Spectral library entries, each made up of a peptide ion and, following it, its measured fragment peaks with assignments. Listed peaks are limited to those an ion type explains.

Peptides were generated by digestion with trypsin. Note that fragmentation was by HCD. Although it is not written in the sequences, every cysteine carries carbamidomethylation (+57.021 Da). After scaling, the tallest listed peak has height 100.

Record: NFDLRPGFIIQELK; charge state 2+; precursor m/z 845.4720
230.114 7 internal-QE-CO
234.124 43 a2
240.099 6 internal-QE-H2O
242.150 15 internal-IQ
242.188 11 y2-H2O
258.109 27 internal-QE
260.197 80 y2
261.159 5 internal-FI
262.117 28 b2
270.192 7 internal-LR
371.231 17 y3-H2O
377.147 15 b3
389.242 26 y3
415.236 7 internal-PGFI
474.242 12 b8++
499.291 8 y4-H2O
500.271 23 y4-NH3
513.813 3 y9-H2O++
517.299 22 y4
528.318 6 internal-PGFII
530.783 21 b9++
578.820 7 b10-NH3++
587.324 13 b10++
618.335 4 a5
630.382 21 y5
646.333 47 b5
651.351 16 b11++
657.403 91 y11++
714.914 5 y12++
715.873 25 b12++
743.466 4 y6
836.466 9 prec-H2O++
836.958 31 prec-NH3++
919.480 7 a8
947.477 33 b8
1026.596 10 y9-H2O
1032.558 24 a9
1043.531 9 b9-NH3
1044.608 43 y9
1060.557 81 b9
1145.645 36 a10
1156.618 4 b10-NH3
1173.645 87 b10
1200.691 7 y10
1301.705 37 b11
1402.745 29 a12
1411.782 6 y12-NH3
1413.730 11 b12-NH3
1428.809 7 y12
1429.804 7 y12 M+1
1430.748 100 b12
1515.827 22 a13
1543.820 29 b13
How sure: 0.99

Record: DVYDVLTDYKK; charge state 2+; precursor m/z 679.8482
147.113 15 y1
185.165 9 internal-VL-CO
187.108 100 a2
187.144 6 internal-LT-CO
197.129 3 internal-LT-H2O
213.160 3 internal-VL
215.103 33 b2
215.140 7 internal-LT
251.103 4 internal-YD-CO
263.138 2 internal-VY
275.209 9 y2
279.098 15 internal-YD
292.168 8 internal-YK
330.169 4 internal-LTD
360.154 2 b3-H2O
378.169 10 b3
380.148 2 internal-TDY
433.751 2 y7++
438.277 11 y3
493.192 10 b4
553.297 5 y4
572.799 7 y9++
622.333 2 y10++
654.348 21 y5
767.432 28 y6
866.500 18 y7
963.512 3 y8-H2O
981.525 25 y8
1144.591 27 y9
How sure: 0.99